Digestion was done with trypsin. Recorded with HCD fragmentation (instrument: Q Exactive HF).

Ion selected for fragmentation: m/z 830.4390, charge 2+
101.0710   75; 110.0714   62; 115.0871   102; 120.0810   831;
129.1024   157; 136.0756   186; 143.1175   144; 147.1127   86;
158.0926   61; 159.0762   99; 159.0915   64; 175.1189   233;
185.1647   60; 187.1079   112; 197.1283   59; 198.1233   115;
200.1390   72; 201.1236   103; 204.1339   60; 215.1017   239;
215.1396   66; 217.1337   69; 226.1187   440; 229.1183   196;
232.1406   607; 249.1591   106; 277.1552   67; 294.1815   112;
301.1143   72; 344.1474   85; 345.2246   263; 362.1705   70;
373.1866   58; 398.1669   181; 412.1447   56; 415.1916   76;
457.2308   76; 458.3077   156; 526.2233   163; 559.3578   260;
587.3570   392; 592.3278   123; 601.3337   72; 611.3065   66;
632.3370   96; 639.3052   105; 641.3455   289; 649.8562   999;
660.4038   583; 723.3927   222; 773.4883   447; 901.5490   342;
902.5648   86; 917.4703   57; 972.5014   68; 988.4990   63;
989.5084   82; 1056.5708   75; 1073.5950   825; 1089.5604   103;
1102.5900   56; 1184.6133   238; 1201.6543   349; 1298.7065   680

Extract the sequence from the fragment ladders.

At charge 2+, a precursor m/z of 830.4390 gives a neutral mass of 1658.863 Da.

y ions in order from the C-terminus, measured from water plus a proton (19.018):
y1 175.1189: +156.1011 = R
y2 232.1406: +57.0217 = G
y3 345.2246: +113.0840 = L/I
y4 458.3077: +113.0831 = L/I
y5 559.3578: +101.0501 = T
y6 660.4038: +101.0460 = T
y7 773.4883: +113.0845 = L/I
y8 901.5490: +128.0607 = Q
y9 1073.5950: +172.0460 = D(+57.02)
y10 1201.6543: +128.0593 = Q
y11 1298.7065: +97.0522 = P
Last y ion to whole peptide (MH+): 361.16 = unidentified residues

Stepping through the b ions from the N-terminus, beginning from a proton (1.007):
b2 215.1017: +214.0944 = perhaps D + V (order unknown)
b3 362.1705: +147.0688 = F

So far the sequence reads {214.0944}FPQD(+57.02)QLTTLLGR, with masses in place of the unread parts. L stands for leucine or isoleucine, which have the same mass.

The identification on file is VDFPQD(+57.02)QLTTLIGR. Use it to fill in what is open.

VD weighs 214.095, for the gap of 214.0944.
The peptide's calculated mass is 1658.863 Da.

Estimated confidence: fairly high
Marked peaks: 649.8562 is y11^2 | 120.0810 is imm F | 1073.5950 is y9 | 1298.7065 is y11 | 232.1406 is y2 | 660.4038 is y6 | 773.4883 is y7 | 226.1187 is internal PQ | 1201.6543 is y10 | 901.5490 is y8 | 641.3455 is y11-NH3^2 | 345.2246 is y3 | 559.3578 is y5 | 215.1017 is b2 | 175.1189 is y1 | 723.3927 is y12^2 | 398.1669 is internal PQD(+57.02) | 526.2233 is internal PQD(+57.02)Q | 458.3077 is y4 | 592.3278 is y10-H2O^2 | 198.1233 is internal PQ-CO | 187.1079 is a2 | 639.3052 is internal PQD(+57.02)QL | 101.0710 is imm Q | 1056.5708 is y9-NH3 | 301.1143 is internal QD(+57.02) | 601.3337 is y10^2 | 362.1705 is b3 | 215.1396 is internal LT | 158.0926 is y1-NH3 | 197.1283 is internal LT-H2O | 373.1866 is internal FPQ